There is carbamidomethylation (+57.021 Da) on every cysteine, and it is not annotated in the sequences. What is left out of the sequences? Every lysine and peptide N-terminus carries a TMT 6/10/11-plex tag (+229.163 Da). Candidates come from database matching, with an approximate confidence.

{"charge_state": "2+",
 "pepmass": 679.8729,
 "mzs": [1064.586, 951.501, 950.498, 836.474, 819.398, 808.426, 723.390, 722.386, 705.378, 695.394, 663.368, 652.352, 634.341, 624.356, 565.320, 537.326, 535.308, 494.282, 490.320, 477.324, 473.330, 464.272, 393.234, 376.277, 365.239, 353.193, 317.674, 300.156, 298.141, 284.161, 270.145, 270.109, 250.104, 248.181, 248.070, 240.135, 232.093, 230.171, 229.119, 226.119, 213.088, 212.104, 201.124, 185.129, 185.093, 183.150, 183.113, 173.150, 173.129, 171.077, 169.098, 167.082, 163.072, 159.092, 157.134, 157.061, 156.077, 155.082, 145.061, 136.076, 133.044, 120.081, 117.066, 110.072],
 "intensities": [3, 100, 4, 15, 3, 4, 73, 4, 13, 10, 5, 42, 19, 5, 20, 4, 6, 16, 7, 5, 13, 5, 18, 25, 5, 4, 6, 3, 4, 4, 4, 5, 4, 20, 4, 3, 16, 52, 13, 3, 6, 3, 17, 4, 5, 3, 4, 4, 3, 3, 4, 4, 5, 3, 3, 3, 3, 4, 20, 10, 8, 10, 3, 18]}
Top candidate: none found
Measured neutral mass: 1357.731 Da

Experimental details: The analysed material came from Mus musculus. Sample details: strain: C57BL/6J; material: pancreatic islets.